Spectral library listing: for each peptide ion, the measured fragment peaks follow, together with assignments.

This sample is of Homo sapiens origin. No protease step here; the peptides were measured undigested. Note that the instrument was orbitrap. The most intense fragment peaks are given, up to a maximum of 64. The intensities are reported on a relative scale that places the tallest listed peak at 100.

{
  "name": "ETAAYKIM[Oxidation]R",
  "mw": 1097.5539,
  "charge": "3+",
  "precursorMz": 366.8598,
  "peak_list": [[84.05,26,"imm E-18"],[84.08,15,"imm K-17"],[86.10,11,"imm L/I"],[102.06,13,"a1"],[110.07,2],[112.08,1],[112.09,1,"imm R-17"],[115.09,25,"AA-28 internal"],[120.08,2],[127.09,2],[129.10,75],[136.08,64,"imm Y"],[139.09,3],[140.07,62],[143.08,15,"AA internal"],[145.10,11,"TA-28 internal"],[155.08,3,"TA-18 internal"],[158.08,6],[167.08,10],[169.06,2],[173.09,7,"TA internal"],[173.13,2],[175.12,14,"y1"],[183.11,1],[185.09,38],[195.08,9],[200.14,2],[203.10,6,"a2"],[204.05,4],[207.11,28,"AY-28 internal"],[213.09,16,"b2-18"],[217.10,4],[218.76,2],[235.11,4,"AY internal"],[238.12,14],[241.66,6],[247.15,2],[250.17,8],[258.16,14,"y2-64"],[266.11,9],[284.12,7,"b3-18"],[292.17,12,"YK internal"],[322.15,12,"y2"],[327.16,2],[335.12,4],[347.22,1],[371.24,39,"y3-64"],[427.77,1],[434.74,26,"y7^2"],[435.24,61,"y3"],[449.77,1],[485.26,1,"y8^2"],[499.34,32,"y4-64"],[546.31,11,"y4-17"],[563.33,76,"y4"],[662.40,46,"y5-64"],[663.39,4],[726.40,100,"y5"],[733.42,40],[797.42,79,"y6"],[804.48,47,"y7-64"],[905.53,2],[994.61,3]]
}
Posterior probability: 0.99

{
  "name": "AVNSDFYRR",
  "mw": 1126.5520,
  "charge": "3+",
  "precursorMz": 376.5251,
  "peak_list": [[84.04,8],[84.08,6],[86.10,38],[88.04,6,"imm D"],[102.06,4],[104.07,8],[110.07,6],[112.09,7,"imm R-17"],[120.08,18,"imm F"],[122.08,10],[129.10,15],[136.08,4,"imm Y"],[143.12,38,"a2"],[150.06,33],[155.08,6],[159.08,3],[171.11,9,"b2"],[173.09,11],[173.13,4],[175.12,21,"y1"],[183.11,3],[201.12,10],[202.08,2,"NS internal"],[204.05,7],[211.11,17],[218.85,3],[228.09,3],[244.21,2],[255.12,4],[303.19,6],[315.13,22],[333.15,9],[340.14,3],[350.73,3],[358.15,6],[358.19,7],[390.23,2],[422.21,7,"y6^2"],[427.20,3],[450.26,3],[454.75,2],[459.33,4],[464.79,6],[470.22,7,"y7-18^2"],[470.72,15,"y7-17^2"],[477.26,3,"y3-17"],[484.71,2],[499.33,2],[558.40,2],[624.33,5,"y4-17"],[641.35,37,"y4"],[739.34,4],[752.45,4],[761.42,7],[778.44,9],[784.46,7],[801.36,2],[813.54,28],[897.50,7],[925.51,6],[926.63,8],[957.46,100,"y7"],[995.61,26],[1056.53,18,"y8"]]
}
Posterior probability: 0.98